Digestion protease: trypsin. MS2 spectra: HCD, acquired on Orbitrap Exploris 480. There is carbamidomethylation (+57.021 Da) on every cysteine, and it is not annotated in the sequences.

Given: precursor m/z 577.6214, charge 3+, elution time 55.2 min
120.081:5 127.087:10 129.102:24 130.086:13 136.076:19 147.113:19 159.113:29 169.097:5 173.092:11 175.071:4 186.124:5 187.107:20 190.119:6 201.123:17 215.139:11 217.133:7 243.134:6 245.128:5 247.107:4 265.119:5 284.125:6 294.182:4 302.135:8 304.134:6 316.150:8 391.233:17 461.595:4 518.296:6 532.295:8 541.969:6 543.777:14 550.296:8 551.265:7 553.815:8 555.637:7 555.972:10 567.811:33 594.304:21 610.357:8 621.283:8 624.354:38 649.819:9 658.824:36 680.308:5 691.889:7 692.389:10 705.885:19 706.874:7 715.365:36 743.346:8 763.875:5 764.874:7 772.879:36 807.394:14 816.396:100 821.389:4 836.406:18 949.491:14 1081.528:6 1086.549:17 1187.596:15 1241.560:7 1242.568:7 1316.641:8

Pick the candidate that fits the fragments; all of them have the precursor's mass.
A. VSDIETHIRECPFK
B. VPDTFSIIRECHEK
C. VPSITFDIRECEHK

The answer is A, VSDIETHIRECPFK. Matched b and y fragment ions: 18 for A, 2 for B and 2 for C.

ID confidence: high
Ion assignments:
147.11  y1 +K
294.18  y2 +F
391.23  y3 +P
551.27  y4 +C
680.31  y5 +E
836.41  y6 +R
949.49  y7 +I
1086.55  y8 +H
543.78  y8²⁺
1187.60  y9 +T
594.30  y9²⁺
1316.64  y10 +E
658.82  y10²⁺
715.37  y11²⁺ +I
772.88  y12²⁺ +D
816.40  y13²⁺ +S
187.11  b2 +VS
302.14  b3 +D
129.10  y1-H2O
130.09  y1-NH3
649.82  y10-H2O²⁺
763.88  y12-H2O²⁺
807.39  y13-H2O²⁺
169.10  b2-H2O
284.13  b3-H2O
159.11  a2
215.14  internal IE-CO
217.13  internal PF-CO
243.13  internal IE
245.13  internal PF
316.15  internal SDI
120.08  F immonium